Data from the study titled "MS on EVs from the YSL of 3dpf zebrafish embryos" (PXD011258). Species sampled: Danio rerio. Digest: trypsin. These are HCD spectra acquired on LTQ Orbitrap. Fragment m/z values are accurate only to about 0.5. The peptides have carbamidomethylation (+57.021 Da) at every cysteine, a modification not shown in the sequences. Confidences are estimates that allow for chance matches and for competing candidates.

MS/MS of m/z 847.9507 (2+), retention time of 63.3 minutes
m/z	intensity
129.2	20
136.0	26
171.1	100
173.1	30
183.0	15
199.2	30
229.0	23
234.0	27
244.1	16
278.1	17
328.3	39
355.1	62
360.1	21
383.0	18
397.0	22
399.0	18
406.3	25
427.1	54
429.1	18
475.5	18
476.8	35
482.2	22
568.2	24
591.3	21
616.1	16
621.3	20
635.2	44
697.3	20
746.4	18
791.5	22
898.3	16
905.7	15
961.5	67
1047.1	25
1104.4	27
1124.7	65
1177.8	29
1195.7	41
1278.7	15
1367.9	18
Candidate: VVEATAYGLGISQSATK
P(correct): 0.99
PTMs: none; Chemical formula: C74H123N19O26; Bond coverage: 7 of 16; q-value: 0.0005; Protein match: Platelet-derived growth factor receptor alpha (pdgfrb, A0A8M9QKL5); Location: 601-617; Organism: Danio rerio; Observed mass: 1693.887 Da; Residues whose order the peaks leave open: A4-T5, G8-I11, S12-Q13, S14-K17
Marked peaks:
y4: 406.3
y6: 621.3
y10: 961.5
y11: 1124.7
y12: 1195.7
y14: 1367.9
b2: 199.2
b3: 328.3
y1-H2O: 129.2
y13-H2O: 1278.7
b5-H2O: 482.2
a2: 171.1
y8 or b8: 791.5
imm Y: 136.0